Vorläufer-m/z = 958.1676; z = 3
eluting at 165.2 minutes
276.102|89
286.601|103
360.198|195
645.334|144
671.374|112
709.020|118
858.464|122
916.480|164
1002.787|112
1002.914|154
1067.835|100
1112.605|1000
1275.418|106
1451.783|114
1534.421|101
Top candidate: LSGQDSLYAIVQM(ox)PAGIPVATVGIDNAR
Assignment confidence: 0.60
Competing matches: nothing close
Observed mass: 2871.481 Da
Identified fragments:
- y(3)+ +NAR, 360.20
- y(6)+ +GID, 645.33
- y(9)+ +ATV, 916.48
- y(11)+ +PV, 1112.61
- int(QM(ox)), 276.10

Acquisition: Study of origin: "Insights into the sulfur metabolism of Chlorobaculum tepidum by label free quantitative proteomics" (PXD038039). Taxon: Chlorobaculum tepidum TLS. Sample conditions: material: whole cell lysate; time: 40 hours post incubation. The proteins had been digested by trypsin. Fragmentation method: HCD.